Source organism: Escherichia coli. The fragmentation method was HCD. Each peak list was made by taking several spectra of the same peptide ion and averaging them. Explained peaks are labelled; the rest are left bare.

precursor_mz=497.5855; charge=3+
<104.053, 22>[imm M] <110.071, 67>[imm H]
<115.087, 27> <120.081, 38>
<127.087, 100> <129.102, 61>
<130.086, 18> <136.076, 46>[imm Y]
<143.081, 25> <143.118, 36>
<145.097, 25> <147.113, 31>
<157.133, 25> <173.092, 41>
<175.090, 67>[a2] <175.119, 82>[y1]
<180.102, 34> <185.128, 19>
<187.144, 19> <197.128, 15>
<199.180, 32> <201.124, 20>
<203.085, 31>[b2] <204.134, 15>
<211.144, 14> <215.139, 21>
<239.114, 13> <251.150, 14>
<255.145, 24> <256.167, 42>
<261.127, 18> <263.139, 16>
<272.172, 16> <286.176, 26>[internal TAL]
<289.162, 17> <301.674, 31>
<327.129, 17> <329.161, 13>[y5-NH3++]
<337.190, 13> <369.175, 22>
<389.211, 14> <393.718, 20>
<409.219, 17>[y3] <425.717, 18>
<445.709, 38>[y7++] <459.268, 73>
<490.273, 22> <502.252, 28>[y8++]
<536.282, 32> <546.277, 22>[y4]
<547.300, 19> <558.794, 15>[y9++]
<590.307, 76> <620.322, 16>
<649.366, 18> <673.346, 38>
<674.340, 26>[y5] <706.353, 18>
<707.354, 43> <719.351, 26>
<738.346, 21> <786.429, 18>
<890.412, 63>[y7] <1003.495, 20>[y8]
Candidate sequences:
* AMTALISEQHYAR (prob. 0.99)
Modified residues: none
Calculated mass: 1489.7347 Da
From protein: Flagellum-specific ATP synthase (fliI, P52612)
Residues: 375-387
Organism: Escherichia coli
Residues whose order the peaks leave open: A1-M2, T3-A4, S7-E8, Y11-A12